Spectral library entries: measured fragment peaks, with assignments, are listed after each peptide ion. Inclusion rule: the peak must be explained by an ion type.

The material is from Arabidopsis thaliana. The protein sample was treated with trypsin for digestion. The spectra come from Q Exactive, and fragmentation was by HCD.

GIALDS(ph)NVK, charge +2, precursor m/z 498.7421
129.102/4.5 "y1-18"
130.086/2.2 "y1-17"
143.118/100.0 "a2"
147.113/3.8 "y1"
157.133/10.0 "internal-IA-28"
171.113/46.3 "b2"
185.128/5.6 "internal-IA"
242.150/19.2 "b3"
300.155/1.0 "internal-ALD"
327.239/1.7 "a4"
355.234/1.6 "b4"
360.224/2.2 "y3"
364.701/1.8 "y7-98^2"
378.171/3.1 "y6^2"
413.689/8.3 "y7^2"
429.246/3.6 "y4-98"
489.737/2.8 "parent-18^2"
527.218/2.9 "y4"
544.272/26.5 "y5-98"
642.249/16.1 "y5"
657.356/16.1 "y6-98"
728.393/41.1 "y7-98"
755.333/19.4 "y6"
808.362/1.2 "y7-18"
826.370/50.3 "y7"
Probability: 0.99

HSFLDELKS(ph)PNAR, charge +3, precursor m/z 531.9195
158.093/15.6 "y1-17"
175.119/70.2 "y1"
207.113/11.4 "internal-SF-28"
225.098/38.6 "b2"
235.107/49.7 "internal-SF"
263.640/17.2 "y5-98^2"
327.689/17.1 "y6-98^2"
376.676/31.4 "y6^2"
433.220/24.0 "y7^2"
457.252/97.5 "y4"
499.260/100.0 "parent-98^3"
520.266/17.1 "b9-98^2"
525.912/61.0 "parent-18^3"
526.271/54.7 "y5-98"
582.266/10.4 "b5-18"
600.278/33.5 "b5"
624.253/26.1 "y5"
654.367/24.7 "y6-98"
679.858/31.8 "y12-98^2"
685.330/18.9 "y11^2"
711.316/14.8 "b6-18"
728.845/37.7 "y12^2"
729.322/43.9 "b6"
752.345/14.1 "y6"
814.409/10.2 "a7"
824.393/20.6 "b7-18"
842.402/38.1 "b7"
Probability: 0.99